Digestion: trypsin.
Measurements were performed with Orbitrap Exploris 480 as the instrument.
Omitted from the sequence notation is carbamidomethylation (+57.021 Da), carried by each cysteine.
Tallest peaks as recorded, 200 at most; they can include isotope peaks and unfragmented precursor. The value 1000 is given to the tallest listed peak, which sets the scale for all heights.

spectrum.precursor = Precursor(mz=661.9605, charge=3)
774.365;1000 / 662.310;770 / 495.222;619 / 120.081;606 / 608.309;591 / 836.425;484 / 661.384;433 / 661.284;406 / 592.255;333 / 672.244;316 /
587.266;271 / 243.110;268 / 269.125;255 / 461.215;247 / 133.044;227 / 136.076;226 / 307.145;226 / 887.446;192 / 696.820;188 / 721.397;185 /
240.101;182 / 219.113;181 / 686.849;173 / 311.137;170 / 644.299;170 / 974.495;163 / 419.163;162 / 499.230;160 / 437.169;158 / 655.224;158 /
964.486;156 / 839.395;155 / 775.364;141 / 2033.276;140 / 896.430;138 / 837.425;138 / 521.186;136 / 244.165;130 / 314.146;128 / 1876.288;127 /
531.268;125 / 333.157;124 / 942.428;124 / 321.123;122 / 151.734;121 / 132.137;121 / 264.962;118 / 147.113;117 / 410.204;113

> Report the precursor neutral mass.
Multiplying (m/z − 1.00728) by 3 gives a neutral mass of 1982.860 Da.

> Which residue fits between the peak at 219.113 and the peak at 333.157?
Gap of 114.044 observed, consistent with residue mass 114.043 for asparagine (N).

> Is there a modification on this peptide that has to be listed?
The answer is no.

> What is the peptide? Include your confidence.
- FANQMPNGCQDLISTCK: firm, 99%

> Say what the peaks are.
y4 495.22 | F immonium 120.08 | y5 608.31 | y7 836.43 | b5 592.26 | int(PNGCQD) 672.24 | int(NQ) 243.11 | int(PNG) 269.13 | b4 461.22 | C(cam) immonium 133.04 | y2 307.15 | y12^2 696.82 | y6 721.40 | b2 219.11 | y8 964.49 | y7+i 837.43 | int(ANQ) 314.15 | b3 333.16 | y1 147.11 | y7-NH3^2 410.20
Another precursor seems to contribute: FSDSIGWANNGR [z=2] - b4 437.17 | y5 531.27 | y7 774.37 | y8 887.45